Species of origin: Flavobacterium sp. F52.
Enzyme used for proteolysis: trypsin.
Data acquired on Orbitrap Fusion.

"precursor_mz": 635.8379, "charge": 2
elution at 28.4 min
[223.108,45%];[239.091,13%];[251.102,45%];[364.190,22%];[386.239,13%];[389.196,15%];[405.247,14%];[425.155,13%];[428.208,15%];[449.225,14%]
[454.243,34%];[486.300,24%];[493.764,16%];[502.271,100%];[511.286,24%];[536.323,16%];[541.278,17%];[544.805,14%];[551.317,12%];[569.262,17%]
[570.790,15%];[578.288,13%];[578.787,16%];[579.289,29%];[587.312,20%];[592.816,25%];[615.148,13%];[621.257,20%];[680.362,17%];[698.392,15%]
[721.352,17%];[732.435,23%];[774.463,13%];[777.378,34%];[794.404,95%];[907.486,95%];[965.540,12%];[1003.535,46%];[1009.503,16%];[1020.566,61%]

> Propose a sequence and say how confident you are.
SYLLNEFEKK
Chance of being right: 99%

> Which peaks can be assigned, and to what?
a2 (223.11); b2 (251.10); b3 (364.19); y3-18 (386.24); y6-17^2+ (389.20); y7^2+ (454.24); y8-17^2+ (502.27); y4 (551.32); y5 (680.36); y6-17 (777.38); y6 (794.40); y7 (907.49); y8-17 (1003.54); y8 (1020.57)

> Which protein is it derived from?
Tryptophan 2 3-dioxygenase (Vermilion)-like protein (NU08_1718, A0A444W0I1, Flavobacterium anhuiense), residues 195 to 204; the same sequence is also encoded elsewhere (other genes: 2).